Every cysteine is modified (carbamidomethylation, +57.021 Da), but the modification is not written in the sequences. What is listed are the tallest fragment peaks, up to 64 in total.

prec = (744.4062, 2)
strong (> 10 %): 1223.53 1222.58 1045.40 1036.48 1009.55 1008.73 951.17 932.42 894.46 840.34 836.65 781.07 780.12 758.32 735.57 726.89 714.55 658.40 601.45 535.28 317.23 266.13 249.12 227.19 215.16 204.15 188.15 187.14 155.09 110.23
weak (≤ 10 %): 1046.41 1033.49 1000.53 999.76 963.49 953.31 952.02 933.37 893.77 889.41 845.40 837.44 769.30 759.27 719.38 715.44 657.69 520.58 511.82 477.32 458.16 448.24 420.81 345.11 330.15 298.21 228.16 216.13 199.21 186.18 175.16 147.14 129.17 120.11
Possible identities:
* HQSVFGLAISMIGK 99%
PTMs: none; Elemental formula: C67H110N18O18S; Error: +0.8 ppm; Organism: Drosophila melanogaster; Residues the ladder does not order: H1-Q2, S3-V4, G6-L7
Peak labels:
* 120.11 = imm F
* 129.17 = y_1-H2O
* 147.14 = y_1
* 186.18 = y_2-H2O
* 187.14 = y_2-NH3
* 204.15 = y_2
* 249.12 = b_2-NH3
* 266.13 = b_2
* 317.23 = y_3
* 420.81 = b_8^2+
* 448.24 = y_4
* 477.32 = b_9^2+
* 535.28 = y_5
* 719.38 = y_7
* 735.57 = precursor-H2O^2+
* 769.30 = b_7
* 840.34 = b_8
* 889.41 = y_9
* 1036.48 = y_10
* 1222.58 = y_12
* 1223.53 = y_12 isotope

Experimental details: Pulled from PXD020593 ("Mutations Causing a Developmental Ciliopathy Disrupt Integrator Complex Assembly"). Species listed for the study: Drosophila melanogaster and Homo sapiens. Experimental condition: strain: S2. The enzyme used for digestion was trypsin. Measurements were performed with Orbitrap Fusion as the instrument. Fragment masses are of low resolution, good to about 0.5 m/z.